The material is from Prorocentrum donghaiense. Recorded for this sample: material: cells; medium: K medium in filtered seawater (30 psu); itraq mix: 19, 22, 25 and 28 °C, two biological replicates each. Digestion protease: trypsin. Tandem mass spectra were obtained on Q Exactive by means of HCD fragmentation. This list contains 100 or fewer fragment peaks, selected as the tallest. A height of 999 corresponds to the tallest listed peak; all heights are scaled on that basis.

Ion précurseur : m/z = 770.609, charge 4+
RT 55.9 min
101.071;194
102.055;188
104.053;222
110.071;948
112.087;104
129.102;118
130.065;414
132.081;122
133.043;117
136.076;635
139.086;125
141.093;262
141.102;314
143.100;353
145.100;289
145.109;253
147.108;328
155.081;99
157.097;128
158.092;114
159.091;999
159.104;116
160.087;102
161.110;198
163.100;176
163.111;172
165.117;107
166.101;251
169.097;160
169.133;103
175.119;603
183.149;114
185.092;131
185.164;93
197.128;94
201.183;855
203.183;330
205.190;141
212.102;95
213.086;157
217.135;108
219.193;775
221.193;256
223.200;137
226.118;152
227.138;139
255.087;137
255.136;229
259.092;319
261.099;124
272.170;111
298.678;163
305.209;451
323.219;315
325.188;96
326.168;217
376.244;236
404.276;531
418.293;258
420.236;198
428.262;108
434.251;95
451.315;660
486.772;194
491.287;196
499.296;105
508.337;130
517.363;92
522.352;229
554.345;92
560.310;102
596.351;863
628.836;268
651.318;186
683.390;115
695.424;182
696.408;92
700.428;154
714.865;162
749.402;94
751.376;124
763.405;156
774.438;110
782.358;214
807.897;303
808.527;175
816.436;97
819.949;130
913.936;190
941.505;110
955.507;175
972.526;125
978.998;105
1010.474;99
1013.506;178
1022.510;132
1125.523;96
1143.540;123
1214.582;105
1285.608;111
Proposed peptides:
  [+304.2054]-WC[+57.0215]MIDNEPDWGDFHPLGYRPNR (90%)
Elemental formula: C131[13C]7H195N38[15N]O38S2
Calculated mass: 3078.4172 Da
Bond coverage: 10 of 21
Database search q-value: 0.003
From protein: Uncharacterized protein (PCOR1329_LOCUS80114, A0ABN9XYV4)
Assigned peaks: [(102.055, "Imm-E"), (104.053, "Imm-M"), (110.071, "Imm-H"), (112.087, "Imm-R-NH3"), (133.043, "Imm-C(cam)"), (136.076, "Imm-Y"), (158.092, "y1-NH3"), (159.091, "Imm-W"), (175.119, "y1"), (486.772, "y8²⁺"), (491.287, "b1"), (628.836, "y10²⁺"), (651.318, "b2"), (714.865, "y12²⁺"), (782.358, "b3"), (807.897, "y13²⁺"), (913.936, "y15²⁺"), (955.507, "y8-NH3"), (972.526, "y8"), (1010.474, "b5")]